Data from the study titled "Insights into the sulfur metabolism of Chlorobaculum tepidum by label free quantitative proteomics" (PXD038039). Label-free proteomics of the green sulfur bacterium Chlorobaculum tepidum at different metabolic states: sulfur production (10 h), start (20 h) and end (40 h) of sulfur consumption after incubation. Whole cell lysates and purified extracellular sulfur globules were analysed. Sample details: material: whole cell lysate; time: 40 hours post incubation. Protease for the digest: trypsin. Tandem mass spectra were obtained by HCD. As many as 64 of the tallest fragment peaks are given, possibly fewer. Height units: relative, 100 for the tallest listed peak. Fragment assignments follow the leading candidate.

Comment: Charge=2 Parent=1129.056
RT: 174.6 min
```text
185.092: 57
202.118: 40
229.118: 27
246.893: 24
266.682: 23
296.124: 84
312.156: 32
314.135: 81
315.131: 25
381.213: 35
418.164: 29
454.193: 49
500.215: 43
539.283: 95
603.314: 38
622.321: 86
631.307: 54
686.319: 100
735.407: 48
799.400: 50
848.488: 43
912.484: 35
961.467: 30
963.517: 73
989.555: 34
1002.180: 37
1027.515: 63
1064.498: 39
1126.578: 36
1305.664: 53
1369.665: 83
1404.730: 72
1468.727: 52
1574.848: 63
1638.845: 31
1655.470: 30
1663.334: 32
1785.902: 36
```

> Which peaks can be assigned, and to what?
381.21 → y3+ +FSK
539.28 → y5+ +GT
686.32 → y6+ +M(+15.99)
799.40 → y7+ +I
912.48 → y8+ +L
1027.52 → y9+ +D
1126.58 → y10+ +V
1369.67 → y12+ +NE
1468.73 → y13+ +V
1638.85 → y15+ +GL
1785.90 → y16+ +F
622.32 → y6-CH4SO+
735.41 → y7-CH4SO+
848.49 → y8-CH4SO+
963.52 → y9-CH4SO+
1305.66 → y12-CH4SO+
1404.73 → y13-CH4SO+
1574.85 → y15-CH4SO+
454.19 → b5-H2O+
296.12 → internal PSE-H2O
314.14 → internal PSE
631.31 → internal PSEFGL

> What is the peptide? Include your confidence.
GTPSEFGLVNEVDLIM(+15.99)GTFSK
Estimated confidence: very strong
Could also be: none